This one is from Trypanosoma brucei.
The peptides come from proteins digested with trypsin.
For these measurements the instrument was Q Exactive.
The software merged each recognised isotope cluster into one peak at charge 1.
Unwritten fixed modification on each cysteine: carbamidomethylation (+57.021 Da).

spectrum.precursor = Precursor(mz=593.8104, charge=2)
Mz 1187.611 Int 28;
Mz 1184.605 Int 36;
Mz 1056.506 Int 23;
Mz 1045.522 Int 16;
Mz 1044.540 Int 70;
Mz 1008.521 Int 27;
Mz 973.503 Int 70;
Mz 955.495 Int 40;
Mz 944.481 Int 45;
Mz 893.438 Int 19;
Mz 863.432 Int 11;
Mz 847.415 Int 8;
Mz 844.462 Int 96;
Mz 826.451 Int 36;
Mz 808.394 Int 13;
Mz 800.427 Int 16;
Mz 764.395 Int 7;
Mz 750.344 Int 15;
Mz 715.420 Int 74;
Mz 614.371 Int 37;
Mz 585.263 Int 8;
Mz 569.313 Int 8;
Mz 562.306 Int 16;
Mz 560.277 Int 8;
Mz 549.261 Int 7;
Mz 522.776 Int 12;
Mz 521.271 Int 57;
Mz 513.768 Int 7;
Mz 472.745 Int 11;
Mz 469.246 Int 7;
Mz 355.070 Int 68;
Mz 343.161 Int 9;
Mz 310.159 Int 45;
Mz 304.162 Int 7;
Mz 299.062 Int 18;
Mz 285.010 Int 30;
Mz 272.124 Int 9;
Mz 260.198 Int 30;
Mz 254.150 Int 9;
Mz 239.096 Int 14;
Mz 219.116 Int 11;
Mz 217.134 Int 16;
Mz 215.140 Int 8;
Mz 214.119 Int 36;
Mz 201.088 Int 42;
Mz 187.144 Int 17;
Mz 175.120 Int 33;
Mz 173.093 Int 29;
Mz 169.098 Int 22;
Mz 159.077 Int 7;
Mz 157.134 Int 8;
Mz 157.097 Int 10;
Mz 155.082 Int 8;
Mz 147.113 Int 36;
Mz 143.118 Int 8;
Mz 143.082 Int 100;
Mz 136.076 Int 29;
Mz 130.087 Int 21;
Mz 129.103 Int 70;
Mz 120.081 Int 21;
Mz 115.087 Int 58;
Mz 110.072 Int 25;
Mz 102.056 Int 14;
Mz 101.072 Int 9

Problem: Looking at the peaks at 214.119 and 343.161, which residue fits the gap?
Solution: Observed 129.042, residue mass 129.043, matched to glutamate (E).

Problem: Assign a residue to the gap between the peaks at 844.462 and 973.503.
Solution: Observed 129.041, residue mass 129.043, matched to glutamate (E).

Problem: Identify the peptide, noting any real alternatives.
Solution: AAAEETK[+226.0776]LK - probable, 90%

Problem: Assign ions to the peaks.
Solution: 143.08 [b2] | 844.46 [y5] | 715.42 [y4] | 1044.54 [y7] | 129.10 [y1-H2O] | 973.50 [y6] | 115.09 [a2] | 201.09 [internal AE] | 955.50 [y6-H2O] | 614.37 [y3] | 147.11 [y1] | 826.45 [y5-H2O] | 214.12 [b3] | 260.20 [y2] | 173.09 [internal AE-CO] | 130.09 [y1-NH3] | 102.06 [E immonium] | 522.78 [y7^2+] | 272.12 [internal AAE] | 343.16 [b4] | 569.31 [internal TK[+226.0776]L] | 513.77 [y7-H2O^2+]

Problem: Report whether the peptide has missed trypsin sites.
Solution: None were missed.

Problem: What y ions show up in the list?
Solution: y1, y2, y3, y4, y5, y6 and y7.